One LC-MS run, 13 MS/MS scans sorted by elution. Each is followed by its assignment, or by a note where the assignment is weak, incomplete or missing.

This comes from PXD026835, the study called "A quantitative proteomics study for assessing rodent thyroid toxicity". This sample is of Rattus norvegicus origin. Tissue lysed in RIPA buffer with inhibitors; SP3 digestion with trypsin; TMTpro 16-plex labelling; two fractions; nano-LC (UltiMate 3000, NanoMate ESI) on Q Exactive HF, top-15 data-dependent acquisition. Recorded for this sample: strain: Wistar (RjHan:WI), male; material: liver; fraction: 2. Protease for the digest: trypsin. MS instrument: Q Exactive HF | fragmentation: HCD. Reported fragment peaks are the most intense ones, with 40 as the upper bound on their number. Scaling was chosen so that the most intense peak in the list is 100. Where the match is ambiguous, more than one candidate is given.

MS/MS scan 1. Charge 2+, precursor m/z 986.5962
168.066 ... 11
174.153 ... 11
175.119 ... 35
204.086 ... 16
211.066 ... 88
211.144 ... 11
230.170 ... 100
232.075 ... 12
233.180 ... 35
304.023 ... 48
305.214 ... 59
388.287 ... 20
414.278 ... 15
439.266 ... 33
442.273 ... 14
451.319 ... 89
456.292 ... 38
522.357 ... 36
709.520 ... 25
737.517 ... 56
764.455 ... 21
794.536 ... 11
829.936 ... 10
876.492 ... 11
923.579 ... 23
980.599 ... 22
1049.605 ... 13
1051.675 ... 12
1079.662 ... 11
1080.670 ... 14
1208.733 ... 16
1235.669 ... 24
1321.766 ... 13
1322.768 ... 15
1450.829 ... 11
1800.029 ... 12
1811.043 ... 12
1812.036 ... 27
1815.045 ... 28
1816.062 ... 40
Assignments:
m/z 305.214: cleaved tag
m/z 451.319: y1
m/z 522.357: y2
m/z 709.520: a1
m/z 737.517: b1
m/z 764.455: y4
m/z 794.536: b2
m/z 923.579: b3
m/z 980.599: b4
m/z 1051.675: a5
m/z 1079.662: b5
m/z 1080.670: b5 isotope
m/z 1321.766: b7
m/z 1322.768: b7 isotope
Leading candidate: [TMTpro]-K[TMTpro]GEGVQNQAK[TMTpro] picked at isotope +1
Estimated probability: 95%
Other candidates: [TMTpro]-K[TMTpro]GEGVQ[Deamidated]NQAK[TMTpro] (5%)
Monoisotopic mass: 1970.1731 Da
Matched intensity: 37%
Source protein: Ribosome-binding protein 1 (Rrbp1, F1M853)
Measured neutral mass: 1971.178 Da (M+1 peak)
Residues whose order the peaks leave open: none

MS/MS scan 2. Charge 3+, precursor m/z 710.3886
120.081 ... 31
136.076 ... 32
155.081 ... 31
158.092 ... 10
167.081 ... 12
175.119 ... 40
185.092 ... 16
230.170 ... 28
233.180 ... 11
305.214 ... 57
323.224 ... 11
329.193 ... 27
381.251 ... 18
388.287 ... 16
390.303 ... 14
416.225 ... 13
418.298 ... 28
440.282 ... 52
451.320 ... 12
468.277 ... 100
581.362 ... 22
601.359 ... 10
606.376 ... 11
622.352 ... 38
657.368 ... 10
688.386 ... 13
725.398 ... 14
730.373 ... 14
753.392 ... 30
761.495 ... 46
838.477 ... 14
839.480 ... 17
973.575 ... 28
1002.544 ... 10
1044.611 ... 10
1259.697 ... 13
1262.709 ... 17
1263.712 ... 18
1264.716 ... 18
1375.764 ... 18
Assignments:
m/z 120.081: imm(F)
m/z 136.076: imm(Y)
m/z 155.081: internal-PG
m/z 158.092: y1-NH3
m/z 167.081: internal-PS-H2O
m/z 175.119: y1
m/z 185.092: internal-PS
m/z 305.214: cleaved tag
m/z 329.193: y3
m/z 381.251: y4^2
m/z 440.282: a1
m/z 468.277: b1
m/z 622.352: b3
m/z 688.386: y10^2
m/z 725.398: a4
m/z 753.392: b4
m/z 761.495: y4
m/z 973.575: y6
m/z 1044.611: y7
m/z 1375.764: y10
Leading candidate: [TMTpro]-YPGMPSFAPDK[TMTpro]PGR picked at isotope +1
Estimated probability: 99%
Other candidates: none found
Monoisotopic mass: 2127.1432 Da
Matched intensity: 67%
Source protein: Serum paraoxonase/lactonase 3 (Pon3, Q68FP2)
Measured neutral mass: 2128.144 Da (M+1 peak)
Residues whose order the peaks leave open: P2-G3, P5-F7, P9-D10, P12-G13

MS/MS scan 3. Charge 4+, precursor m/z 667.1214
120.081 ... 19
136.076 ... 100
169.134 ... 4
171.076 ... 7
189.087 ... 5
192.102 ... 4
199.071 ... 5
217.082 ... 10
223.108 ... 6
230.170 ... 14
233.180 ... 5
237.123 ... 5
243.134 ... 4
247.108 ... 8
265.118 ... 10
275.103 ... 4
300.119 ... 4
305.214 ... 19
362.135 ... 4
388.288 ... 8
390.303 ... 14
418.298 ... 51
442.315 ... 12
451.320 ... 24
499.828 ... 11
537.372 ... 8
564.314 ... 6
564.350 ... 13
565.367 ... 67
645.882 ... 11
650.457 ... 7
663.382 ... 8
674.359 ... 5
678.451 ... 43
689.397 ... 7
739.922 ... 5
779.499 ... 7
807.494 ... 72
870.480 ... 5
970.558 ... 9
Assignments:
m/z 120.081: imm(F)
m/z 136.076: imm(Y)
m/z 171.076: internal-TS-H2O
m/z 189.087: internal-TS
m/z 199.071: internal-TD-H2O
m/z 217.082: internal-TD
m/z 237.123: internal-YT-CO
m/z 243.134: internal-LE
m/z 247.108: internal-YT-H2O
m/z 265.118: internal-YT
m/z 305.214: cleaved tag
m/z 390.303: a1
m/z 418.298: b1
m/z 442.315: y2^2
m/z 451.320: y1
m/z 499.828: y3^2
m/z 537.372: a2
m/z 564.350: y4^2
m/z 565.367: b2
m/z 645.882: y5^2
m/z 650.457: a3
m/z 678.451: b3
m/z 689.397: y6^2
m/z 739.922: y7^2
m/z 779.499: a4
m/z 807.494: b4
m/z 970.558: b5
Leading candidate: [TMTpro]-LFLEYTDTSYEDK[TMTpro]K[TMTpro] picked at isotope +1
Estimated probability: 99%
Other candidates: none found
Monoisotopic mass: 2663.4516 Da
Matched intensity: 88%
Measured neutral mass: 2664.456 Da (M+1 peak)
Residues whose order the peaks leave open: T6-D7

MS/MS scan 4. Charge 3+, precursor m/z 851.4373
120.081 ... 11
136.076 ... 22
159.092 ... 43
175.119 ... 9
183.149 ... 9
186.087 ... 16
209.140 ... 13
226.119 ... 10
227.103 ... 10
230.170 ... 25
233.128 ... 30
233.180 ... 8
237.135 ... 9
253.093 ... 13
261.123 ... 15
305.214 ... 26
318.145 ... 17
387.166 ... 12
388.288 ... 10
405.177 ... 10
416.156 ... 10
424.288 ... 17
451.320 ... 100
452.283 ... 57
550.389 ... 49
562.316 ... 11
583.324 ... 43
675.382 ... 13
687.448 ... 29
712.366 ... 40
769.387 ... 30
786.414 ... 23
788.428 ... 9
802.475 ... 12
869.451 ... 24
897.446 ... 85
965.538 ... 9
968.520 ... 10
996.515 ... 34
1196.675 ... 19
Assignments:
m/z 120.081: imm(F)
m/z 136.076: imm(Y)
m/z 159.092: imm(W)
m/z 186.087: internal-GQ
m/z 209.140: internal-HV-CO
m/z 233.128: internal-PY-CO
m/z 237.135: internal-HV
m/z 253.093: internal-DH
m/z 261.123: internal-PY
m/z 305.214: cleaved tag
m/z 318.145: internal-PYG
m/z 405.177: internal-PYGS
m/z 416.156: internal-YDH
m/z 424.288: a1
m/z 451.320: y1
m/z 452.283: b1
m/z 550.389: y2
m/z 583.324: b2
m/z 687.448: y3
m/z 712.366: b3
m/z 769.387: b4
m/z 802.475: y4
m/z 869.451: a5
m/z 897.446: b5
m/z 965.538: y5
m/z 968.520: a6
m/z 996.515: b6
Leading candidate: [TMTpro]-FMEGQVPYGSWYDHVK[TMTpro] picked at isotope +1
Estimated probability: 99%
Other candidates: none found
Monoisotopic mass: 2550.2863 Da
Matched intensity: 82%
Measured neutral mass: 2551.290 Da (M+1 peak)
Residues whose order the peaks leave open: P7-W11

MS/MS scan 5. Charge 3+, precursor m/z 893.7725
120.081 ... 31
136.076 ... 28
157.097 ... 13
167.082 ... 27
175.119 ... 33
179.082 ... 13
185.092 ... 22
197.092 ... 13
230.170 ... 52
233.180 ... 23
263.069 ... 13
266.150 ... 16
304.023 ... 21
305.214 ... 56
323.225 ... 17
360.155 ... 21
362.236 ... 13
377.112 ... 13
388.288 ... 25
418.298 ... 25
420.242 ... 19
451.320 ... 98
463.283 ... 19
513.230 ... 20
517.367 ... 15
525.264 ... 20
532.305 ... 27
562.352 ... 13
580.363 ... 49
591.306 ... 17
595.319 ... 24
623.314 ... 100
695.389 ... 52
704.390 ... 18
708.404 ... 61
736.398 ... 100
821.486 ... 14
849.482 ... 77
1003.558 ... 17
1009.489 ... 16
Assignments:
m/z 157.097: internal-PS-CO
m/z 167.082: internal-PS-H2O
m/z 185.092: internal-PS
m/z 263.069: internal-M[Oxidation]D
m/z 305.214: cleaved tag
m/z 362.236: b1
m/z 451.320: y1
m/z 463.283: b2
m/z 513.230: internal-PSVND
m/z 562.352: y2-H2O
m/z 580.363: y2
m/z 595.319: a3
m/z 623.314: b3
m/z 695.389: y3
m/z 708.404: a4
m/z 736.398: b4
m/z 821.486: a5
m/z 849.482: b5
Leading candidate: [TMTpro]-GTC[Carbamidomethyl]ILPSVNDMM[Oxidation]DDIDEK[TMTpro] picked at isotope +2
Estimated probability: 50%
Other candidates: [TMTpro]-GTC[Carbamidomethyl]ILPSVNDM[Oxidation]MDDIDEK[TMTpro] picked at isotope +2 (35%)
Source protein: Flavin-containing monooxygenase 3 (Fmo3, Q9EQ76)
Measured neutral mass: 2678.296 Da (M+2 peak)

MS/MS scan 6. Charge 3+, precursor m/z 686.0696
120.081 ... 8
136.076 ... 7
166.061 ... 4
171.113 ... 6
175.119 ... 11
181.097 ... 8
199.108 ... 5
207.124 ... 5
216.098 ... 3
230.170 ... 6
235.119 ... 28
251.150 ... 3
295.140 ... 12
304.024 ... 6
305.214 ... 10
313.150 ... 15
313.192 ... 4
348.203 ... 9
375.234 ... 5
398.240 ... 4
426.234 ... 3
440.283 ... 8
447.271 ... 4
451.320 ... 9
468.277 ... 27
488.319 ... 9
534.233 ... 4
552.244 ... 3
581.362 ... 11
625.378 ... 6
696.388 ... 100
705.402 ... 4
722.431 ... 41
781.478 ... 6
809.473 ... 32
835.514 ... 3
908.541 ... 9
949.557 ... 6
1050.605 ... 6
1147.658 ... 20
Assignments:
m/z 136.076: imm(Y)
m/z 171.113: internal-PT-CO
m/z 175.119: y1
m/z 181.097: internal-PT-H2O
m/z 199.108: internal-PT
m/z 207.124: internal-PH-CO
m/z 216.098: internal-TN
m/z 235.119: internal-PH
m/z 251.150: internal-HL
m/z 295.140: internal-PTN-H2O
m/z 305.214: cleaved tag
m/z 313.150: internal-PTN
m/z 313.192: y5^2
m/z 348.203: internal-LPH
m/z 375.234: y3
m/z 426.234: internal-PTNL
m/z 440.283: a1
m/z 447.271: internal-PHLV
m/z 468.277: b1
m/z 488.319: y4
m/z 581.362: b2
m/z 625.378: y5
m/z 696.388: b3
m/z 705.402: y6-NH3
m/z 722.431: y6
m/z 781.478: a4
m/z 809.473: b4
m/z 835.514: y7
m/z 908.541: b5
m/z 949.557: y8
m/z 1050.605: y9
m/z 1147.658: y10
Leading candidate: [TMTpro]-YIDLVPTNLPHLVTR picked at isotope +1
Estimated probability: 99%
Other candidates: none found
Monoisotopic mass: 2054.1849 Da
Matched intensity: 91%
Source protein: Cytochrome P450 2C11 (Cyp2c11, P08683)
Measured neutral mass: 2055.187 Da (M+1 peak)
Residues whose order the peaks leave open: V13-T14

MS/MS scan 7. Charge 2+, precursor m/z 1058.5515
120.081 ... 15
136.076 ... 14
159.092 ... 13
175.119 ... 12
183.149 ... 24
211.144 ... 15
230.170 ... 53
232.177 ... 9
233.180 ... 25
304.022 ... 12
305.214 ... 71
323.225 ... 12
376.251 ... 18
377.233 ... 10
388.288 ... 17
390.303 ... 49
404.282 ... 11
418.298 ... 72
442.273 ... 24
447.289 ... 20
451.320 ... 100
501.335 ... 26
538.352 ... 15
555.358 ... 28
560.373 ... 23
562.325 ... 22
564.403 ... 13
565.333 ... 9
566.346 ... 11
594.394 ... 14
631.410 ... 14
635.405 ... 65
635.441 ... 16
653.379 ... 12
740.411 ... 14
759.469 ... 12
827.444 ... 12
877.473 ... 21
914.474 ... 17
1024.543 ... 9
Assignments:
m/z 120.081: imm(F)
m/z 305.214: cleaved tag
m/z 390.303: a1
m/z 418.298: b1
m/z 451.320: y1
m/z 501.335: b2-CH4SO
m/z 565.333: b2
m/z 566.346: y2
m/z 653.379: y3
m/z 740.411: y4
m/z 827.444: y5
m/z 877.473: b5-CH4SO
m/z 914.474: y6
m/z 1024.543: b6-CH4SO
Leading candidate: [TMTpro]-LM[Oxidation]FNDFLSSSSDK[TMTpro] picked at isotope +1
Estimated probability: 99%
Other candidates: none found
Monoisotopic mass: 2114.0851 Da
Matched intensity: 46%
Source protein: Hydroxymethylglutaryl-CoA synthase, mitochondrial (Hmgcs2, P22791)
Measured neutral mass: 2115.088 Da (M+1 peak)
Residues whose order the peaks leave open: F3-L7

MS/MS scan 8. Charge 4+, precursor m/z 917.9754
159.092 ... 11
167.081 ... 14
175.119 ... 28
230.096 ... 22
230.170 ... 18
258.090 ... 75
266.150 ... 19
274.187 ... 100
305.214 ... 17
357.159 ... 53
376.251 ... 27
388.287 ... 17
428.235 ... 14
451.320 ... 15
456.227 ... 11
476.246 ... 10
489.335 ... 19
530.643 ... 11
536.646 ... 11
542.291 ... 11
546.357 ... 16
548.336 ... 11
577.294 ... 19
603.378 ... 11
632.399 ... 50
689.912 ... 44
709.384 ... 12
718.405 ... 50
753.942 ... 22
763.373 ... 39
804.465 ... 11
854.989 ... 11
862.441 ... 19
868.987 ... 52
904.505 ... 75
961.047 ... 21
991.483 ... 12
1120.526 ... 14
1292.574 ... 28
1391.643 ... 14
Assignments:
m/z 159.092: imm(W)
m/z 175.119: y1
m/z 230.096: internal-PC[Carbamidomethyl]-CO
m/z 258.090: internal-PC[Carbamidomethyl]
m/z 274.187: y2
m/z 305.214: cleaved tag
m/z 357.159: internal-PC[Carbamidomethyl]V
m/z 376.251: b1
m/z 456.227: internal-PC[Carbamidomethyl]VV
m/z 476.246: y4
m/z 489.335: b2
m/z 548.336: internal-K[TMTpro]D
m/z 577.294: y5
m/z 603.378: b3
m/z 632.399: b6^2
m/z 689.912: b7^2
m/z 718.405: b4
m/z 753.942: b8^2
m/z 763.373: y6
m/z 804.465: b9^2
m/z 862.441: y7
m/z 868.987: b10^2
m/z 904.505: b11^2
m/z 961.047: b12^2
m/z 991.483: y8
m/z 1120.526: y9
m/z 1292.574: y11
m/z 1391.643: y12
Leading candidate: [TMTpro]-ALNDLK[TMTpro]DQTEAIPC[Carbamidomethyl]VVGDEEVWTSDVR picked at isotope +1
Estimated probability: 99%
Other candidates: none found
Monoisotopic mass: 3666.8696 Da
Matched intensity: 84%
Measured neutral mass: 3667.872 Da (M+1 peak)
Residues whose order the peaks leave open: L5-K6, P13-V15, G17-D18, S24-D25

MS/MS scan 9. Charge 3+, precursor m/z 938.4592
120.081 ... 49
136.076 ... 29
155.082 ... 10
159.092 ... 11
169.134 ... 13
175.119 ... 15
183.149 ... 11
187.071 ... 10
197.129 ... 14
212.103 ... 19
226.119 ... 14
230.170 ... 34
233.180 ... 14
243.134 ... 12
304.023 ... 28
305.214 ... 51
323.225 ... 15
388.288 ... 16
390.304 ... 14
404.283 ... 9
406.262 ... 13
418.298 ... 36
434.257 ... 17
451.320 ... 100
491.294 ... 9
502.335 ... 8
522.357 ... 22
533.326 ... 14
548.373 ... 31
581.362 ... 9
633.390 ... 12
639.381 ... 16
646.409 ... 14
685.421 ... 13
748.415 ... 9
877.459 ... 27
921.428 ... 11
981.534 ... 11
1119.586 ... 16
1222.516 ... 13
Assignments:
m/z 120.081: imm(F)
m/z 136.076: imm(Y)
m/z 159.092: imm(W)
m/z 305.214: cleaved tag
m/z 451.320: y1
m/z 491.294: b1
m/z 522.357: y2
m/z 685.421: y3
m/z 921.428: b5
m/z 1222.516: b8
Leading candidate: [TMTpro]-WADEDGEDLVDTC[Carbamidomethyl]GFLYAK[TMTpro] picked at isotope +1
Estimated probability: 90%
Other candidates: none found
Monoisotopic mass: 2811.3559 Da
Matched intensity: 39%
Source protein: CD302 antigen (Cd302, Q5FVR3)
Measured neutral mass: 2812.356 Da (M+1 peak)
Residues whose order the peaks leave open: A2-D5, G6-D8, L9-L16

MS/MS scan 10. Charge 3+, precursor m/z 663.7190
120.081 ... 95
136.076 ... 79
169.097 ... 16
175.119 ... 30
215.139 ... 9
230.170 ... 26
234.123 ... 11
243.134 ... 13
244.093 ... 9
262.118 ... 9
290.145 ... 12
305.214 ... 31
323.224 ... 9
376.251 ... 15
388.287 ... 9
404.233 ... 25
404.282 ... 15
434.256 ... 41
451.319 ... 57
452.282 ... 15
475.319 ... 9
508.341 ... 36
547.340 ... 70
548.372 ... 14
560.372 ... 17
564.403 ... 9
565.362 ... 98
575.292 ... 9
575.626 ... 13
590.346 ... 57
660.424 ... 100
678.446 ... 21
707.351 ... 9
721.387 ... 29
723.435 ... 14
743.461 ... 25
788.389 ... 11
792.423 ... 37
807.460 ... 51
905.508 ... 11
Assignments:
m/z 120.081: imm(F)
m/z 215.139: internal-LE-CO
m/z 234.123: internal-NF-CO
m/z 243.134: internal-LE
m/z 244.093: internal-EN
m/z 262.118: internal-NF
m/z 305.214: cleaved tag
m/z 434.256: b1
m/z 451.319: y1
m/z 508.341: y2
m/z 547.340: b2
m/z 565.362: y3
m/z 660.424: b3
m/z 678.446: y4
m/z 743.461: b4-CH4SO
m/z 807.460: b4
Leading candidate: [TMTpro]-ELLM[Oxidation]LENFIGGK[TMTpro] picked at isotope +1
Estimated probability: 99%
Other candidates: none found
Monoisotopic mass: 1987.1309 Da
Matched intensity: 58%
Measured neutral mass: 1988.135 Da (M+1 peak)
Residues whose order the peaks leave open: L5-F8

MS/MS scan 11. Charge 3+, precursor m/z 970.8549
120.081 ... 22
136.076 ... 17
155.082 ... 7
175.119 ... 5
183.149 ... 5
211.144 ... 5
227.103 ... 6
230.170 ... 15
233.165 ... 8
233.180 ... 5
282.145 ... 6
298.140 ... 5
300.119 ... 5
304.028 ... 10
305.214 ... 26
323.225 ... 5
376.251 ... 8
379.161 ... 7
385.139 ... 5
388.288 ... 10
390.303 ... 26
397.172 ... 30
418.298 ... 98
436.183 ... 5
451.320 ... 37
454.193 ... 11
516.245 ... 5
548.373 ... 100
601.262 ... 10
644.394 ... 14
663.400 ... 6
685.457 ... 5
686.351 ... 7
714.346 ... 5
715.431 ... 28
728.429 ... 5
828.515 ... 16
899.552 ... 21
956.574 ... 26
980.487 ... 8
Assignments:
m/z 120.081: imm(F)
m/z 155.082: internal-GP
m/z 227.103: internal-PE
m/z 282.145: internal-PPS
m/z 298.140: internal-PEA
m/z 300.119: internal-PSD
m/z 305.214: cleaved tag
m/z 390.303: a1
m/z 397.172: internal-PPSD
m/z 418.298: b1
m/z 451.320: y1
m/z 548.373: y2
m/z 601.262: internal-PPSDFG
m/z 644.394: b3
m/z 663.400: y3
m/z 715.431: b4
m/z 828.515: b5
m/z 899.552: b6
m/z 956.574: b7
m/z 980.487: y6
Leading candidate: [TMTpro]-IPEALAGPPSDFGLFLSDDDPK[TMTpro] picked at isotope +1
Estimated probability: 90%
Other candidates: none found
Monoisotopic mass: 2908.5355 Da
Matched intensity: 77%
Source protein: Talin 1 (Tln1, G3V852)
Measured neutral mass: 2909.543 Da (M+1 peak)
Residues whose order the peaks leave open: P2-E3, P8-L16, S17-D19

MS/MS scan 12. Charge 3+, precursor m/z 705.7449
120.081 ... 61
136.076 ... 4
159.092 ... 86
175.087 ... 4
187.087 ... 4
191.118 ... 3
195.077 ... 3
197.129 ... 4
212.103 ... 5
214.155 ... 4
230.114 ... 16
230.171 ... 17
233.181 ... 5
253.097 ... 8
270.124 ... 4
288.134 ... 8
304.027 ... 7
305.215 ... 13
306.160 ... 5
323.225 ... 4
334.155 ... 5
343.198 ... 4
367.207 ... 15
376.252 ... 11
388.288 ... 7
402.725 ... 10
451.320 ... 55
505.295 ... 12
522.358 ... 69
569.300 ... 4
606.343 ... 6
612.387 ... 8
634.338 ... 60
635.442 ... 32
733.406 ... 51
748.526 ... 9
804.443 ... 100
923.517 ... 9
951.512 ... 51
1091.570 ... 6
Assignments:
m/z 120.081: imm(F)
m/z 159.092: imm(W)
m/z 212.103: internal-TQ-H2O
m/z 230.114: internal-TQ
m/z 270.124: internal-WT-H2O
m/z 288.134: internal-WT
m/z 305.215: cleaved tag
m/z 306.160: internal-FW-CO
m/z 334.155: internal-FW
m/z 343.198: internal-TQL
m/z 376.252: b1
m/z 451.320: y1
m/z 505.295: b2
m/z 522.358: y2
m/z 606.343: a3
m/z 634.338: b3
m/z 635.442: y3
m/z 733.406: b4
m/z 748.526: y4
m/z 804.443: b5
m/z 923.517: a6
m/z 951.512: b6
Leading candidate: [TMTpro]-AEEVAFWTQLLAK[TMTpro] picked at isotope +1
Estimated probability: 99%
Other candidates: none found
Monoisotopic mass: 2113.2069 Da
Matched intensity: 85%
Measured neutral mass: 2114.213 Da (M+1 peak)
Residues whose order the peaks leave open: W7-Q9

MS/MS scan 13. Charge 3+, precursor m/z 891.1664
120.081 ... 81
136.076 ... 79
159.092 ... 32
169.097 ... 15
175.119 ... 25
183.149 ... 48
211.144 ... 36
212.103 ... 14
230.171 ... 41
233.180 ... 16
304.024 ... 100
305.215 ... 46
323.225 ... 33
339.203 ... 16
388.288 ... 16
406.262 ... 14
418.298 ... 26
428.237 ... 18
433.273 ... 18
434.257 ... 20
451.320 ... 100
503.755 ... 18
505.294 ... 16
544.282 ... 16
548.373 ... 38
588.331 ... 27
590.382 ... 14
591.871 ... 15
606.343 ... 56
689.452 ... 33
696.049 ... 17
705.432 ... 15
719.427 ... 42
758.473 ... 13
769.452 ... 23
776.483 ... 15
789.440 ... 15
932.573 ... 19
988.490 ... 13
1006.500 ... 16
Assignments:
m/z 120.081: imm(F)
m/z 159.092: imm(W)
m/z 305.215: cleaved tag
m/z 418.298: b1
m/z 451.320: y1
m/z 590.382: b3
m/z 689.452: b4
m/z 758.473: b5-H2O
m/z 769.452: y4
m/z 776.483: b5
m/z 932.573: b7
Leading candidate: [TMTpro]-LTAVSVGVQGSGWGWLGFNK[TMTpro]
Estimated probability: 90%
Other candidates: none found
Monoisotopic mass: 2670.4779 Da
Matched intensity: 33%
Measured neutral mass: 2670.477 Da
Residues whose order the peaks leave open: T2-A3, V6-G7, V8-L16, G17-N19